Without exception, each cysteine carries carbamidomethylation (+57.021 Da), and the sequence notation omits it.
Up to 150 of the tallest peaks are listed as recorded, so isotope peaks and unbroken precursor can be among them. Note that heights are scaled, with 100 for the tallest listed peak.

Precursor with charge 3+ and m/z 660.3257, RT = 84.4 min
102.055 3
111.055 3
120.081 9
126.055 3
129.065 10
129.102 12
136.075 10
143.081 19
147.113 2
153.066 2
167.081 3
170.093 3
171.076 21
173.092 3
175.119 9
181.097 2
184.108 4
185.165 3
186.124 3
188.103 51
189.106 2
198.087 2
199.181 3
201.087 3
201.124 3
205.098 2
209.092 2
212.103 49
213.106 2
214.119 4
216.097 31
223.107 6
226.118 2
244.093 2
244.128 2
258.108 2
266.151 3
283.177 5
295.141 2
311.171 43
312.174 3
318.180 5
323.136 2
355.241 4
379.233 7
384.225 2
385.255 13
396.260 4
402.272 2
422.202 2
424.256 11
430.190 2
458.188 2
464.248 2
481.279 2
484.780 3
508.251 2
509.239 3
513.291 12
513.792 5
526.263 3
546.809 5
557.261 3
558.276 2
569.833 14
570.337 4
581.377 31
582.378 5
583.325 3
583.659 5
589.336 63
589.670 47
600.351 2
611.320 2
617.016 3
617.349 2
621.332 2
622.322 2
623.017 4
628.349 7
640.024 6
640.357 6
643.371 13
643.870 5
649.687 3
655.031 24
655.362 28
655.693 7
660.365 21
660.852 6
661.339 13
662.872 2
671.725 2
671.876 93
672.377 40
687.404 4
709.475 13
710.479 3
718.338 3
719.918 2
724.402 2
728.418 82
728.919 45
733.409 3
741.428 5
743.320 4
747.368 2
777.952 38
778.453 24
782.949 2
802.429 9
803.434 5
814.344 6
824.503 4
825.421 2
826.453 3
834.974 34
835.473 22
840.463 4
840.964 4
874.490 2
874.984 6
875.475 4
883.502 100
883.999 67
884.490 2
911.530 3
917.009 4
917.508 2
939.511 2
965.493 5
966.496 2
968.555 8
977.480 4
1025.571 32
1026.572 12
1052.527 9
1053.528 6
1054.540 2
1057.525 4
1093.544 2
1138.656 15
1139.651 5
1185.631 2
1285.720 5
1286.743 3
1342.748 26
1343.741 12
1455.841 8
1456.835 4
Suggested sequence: AEEQVADAISYDDAVAALK - fairly confident
Modified residues: none; Elemental formula: C85H135N21O33; Theoretical neutral mass: 1977.9531 Da; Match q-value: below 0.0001; Precursor neutral mass: 1977.955 Da
Matched peaks: 129.102 y1-H2O, 136.075 immonium Y, 1052.527 y10, 802.429 y8, 1053.528 y10 isotope, 965.493 y9, 803.434 y8 isotope, 687.404 y7, 743.320 b7, 201.087 b2, 557.261 b5, 102.055 immonium E, 173.092 a2, 147.113 y1, 966.496 y9 isotope, 402.272 y4, 458.188 b4, 430.190 a4, 825.421 y16++, 1054.540 y10 2nd isotope
Likely also present: NTPNVIGFLGGSDKPVPLR, 3+, precursor 661.03. Ions: 175.119 y1, 216.097 b2, 385.255 y3, 526.263 b5, 581.377 y5, 709.475 y6, 824.503 y7, 911.530 y8, 968.555 y9, 1025.571 y10, 1138.656 y11, 1285.720 y12, 1342.748 y13, 1455.841 y14

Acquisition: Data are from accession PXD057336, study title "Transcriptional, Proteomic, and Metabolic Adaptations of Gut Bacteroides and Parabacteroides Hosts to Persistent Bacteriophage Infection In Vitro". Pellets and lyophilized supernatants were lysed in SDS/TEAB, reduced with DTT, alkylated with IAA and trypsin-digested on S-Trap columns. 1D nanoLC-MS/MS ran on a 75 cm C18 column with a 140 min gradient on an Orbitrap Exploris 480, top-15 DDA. The peptides result from digestion with trypsin. MS instrument: Orbitrap Exploris 480 | fragmentation: HCD.